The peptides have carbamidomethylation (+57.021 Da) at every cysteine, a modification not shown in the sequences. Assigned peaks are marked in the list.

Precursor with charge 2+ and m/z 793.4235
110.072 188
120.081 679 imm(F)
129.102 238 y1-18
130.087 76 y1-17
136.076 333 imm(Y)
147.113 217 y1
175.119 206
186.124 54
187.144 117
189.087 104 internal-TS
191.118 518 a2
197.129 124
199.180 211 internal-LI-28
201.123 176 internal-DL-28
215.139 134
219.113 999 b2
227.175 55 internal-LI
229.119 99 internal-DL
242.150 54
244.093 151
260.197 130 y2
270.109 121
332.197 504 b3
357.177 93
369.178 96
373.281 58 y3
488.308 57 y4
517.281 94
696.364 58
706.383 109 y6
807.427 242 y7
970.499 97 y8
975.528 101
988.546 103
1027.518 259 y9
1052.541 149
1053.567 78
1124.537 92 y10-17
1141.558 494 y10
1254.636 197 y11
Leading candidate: AFLINGYTSMDLLK, very likely
Calculated mass: 1584.8222 Da | Precursor error: +6.5 ppm | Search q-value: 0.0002 | Protein match: Ankyrin repeat and sterile alpha motif domain-containing protein 1B (Anks1b, Q8BIZ1) | Position in protein: 903-916 | Neutral mass: 1584.832 Da | Order taken from the database: A1-F2, S9-M10

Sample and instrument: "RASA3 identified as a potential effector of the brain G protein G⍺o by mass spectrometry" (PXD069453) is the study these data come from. The sample was prepared from Mus musculus. The sample: material: whole brain lysate immunoprecipitate; treatment: anti-Gαo IP, GTPγS; dose: 100 µM nucleotide; extract: gel plug in-gel tryptic digest. enzyme=trypsin. The measurements used Q Exactive Plus as the mass spectrometer and HCD for fragmentation.